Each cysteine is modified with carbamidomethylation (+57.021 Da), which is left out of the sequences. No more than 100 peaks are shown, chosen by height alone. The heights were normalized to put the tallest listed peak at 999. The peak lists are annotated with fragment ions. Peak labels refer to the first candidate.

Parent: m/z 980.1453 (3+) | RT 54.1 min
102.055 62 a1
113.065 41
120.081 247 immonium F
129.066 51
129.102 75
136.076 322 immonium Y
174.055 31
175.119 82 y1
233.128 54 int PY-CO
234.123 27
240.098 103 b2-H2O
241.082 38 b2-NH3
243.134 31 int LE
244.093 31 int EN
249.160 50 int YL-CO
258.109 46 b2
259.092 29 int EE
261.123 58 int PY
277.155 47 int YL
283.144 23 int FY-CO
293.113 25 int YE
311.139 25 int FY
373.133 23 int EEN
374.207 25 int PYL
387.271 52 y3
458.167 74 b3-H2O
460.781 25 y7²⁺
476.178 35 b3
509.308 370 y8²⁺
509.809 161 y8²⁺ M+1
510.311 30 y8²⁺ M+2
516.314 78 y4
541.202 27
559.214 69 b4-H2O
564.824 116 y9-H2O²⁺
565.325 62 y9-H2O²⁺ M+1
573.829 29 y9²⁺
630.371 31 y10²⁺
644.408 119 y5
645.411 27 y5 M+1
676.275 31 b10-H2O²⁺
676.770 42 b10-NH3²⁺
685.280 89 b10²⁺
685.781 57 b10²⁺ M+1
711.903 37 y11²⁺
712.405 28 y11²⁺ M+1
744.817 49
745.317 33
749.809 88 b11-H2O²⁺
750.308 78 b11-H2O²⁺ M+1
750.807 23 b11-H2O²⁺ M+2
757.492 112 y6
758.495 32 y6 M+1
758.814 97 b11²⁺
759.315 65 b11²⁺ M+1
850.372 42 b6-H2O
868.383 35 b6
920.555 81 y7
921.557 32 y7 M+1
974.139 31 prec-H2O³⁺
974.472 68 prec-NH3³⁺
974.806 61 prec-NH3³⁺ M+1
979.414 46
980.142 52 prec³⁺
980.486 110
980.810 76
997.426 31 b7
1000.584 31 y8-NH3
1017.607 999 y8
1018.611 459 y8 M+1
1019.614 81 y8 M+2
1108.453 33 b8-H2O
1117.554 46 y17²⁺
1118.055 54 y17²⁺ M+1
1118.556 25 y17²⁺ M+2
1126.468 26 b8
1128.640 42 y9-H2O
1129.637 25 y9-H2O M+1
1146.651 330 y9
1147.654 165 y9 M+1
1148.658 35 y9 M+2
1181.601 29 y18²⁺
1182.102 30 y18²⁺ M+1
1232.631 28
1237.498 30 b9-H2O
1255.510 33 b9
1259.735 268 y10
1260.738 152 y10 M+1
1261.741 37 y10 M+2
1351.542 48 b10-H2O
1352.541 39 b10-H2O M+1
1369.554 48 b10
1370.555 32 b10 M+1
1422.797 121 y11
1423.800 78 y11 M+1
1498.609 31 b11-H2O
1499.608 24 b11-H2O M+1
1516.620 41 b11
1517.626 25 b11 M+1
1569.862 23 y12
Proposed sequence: EQW[+31.9898]TKYEEENFYLEPYLKEVIR [90%]
Chemical formula: C136H196N30O43
Monoisotopic mass: 2937.4073 Da
Mass error: +2.3 ppm
Intensity explained: 92%
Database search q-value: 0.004
Protein match: Cytochrome b-c1 complex subunit 7 (UQCRB, P14927)
Location: 79-100
Order not shown by the fragments: E1-Q2, V20-I21

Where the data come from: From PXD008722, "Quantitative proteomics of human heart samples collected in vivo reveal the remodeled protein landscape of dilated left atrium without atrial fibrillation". Sample source (organism): Homo sapiens. Experimental condition: material: right atrium biopsy; clinical group: mitral valve regurgitation; fraction: 11. Protease: trypsin. Note that the data were acquired on Q Exactive with HCD fragmentation.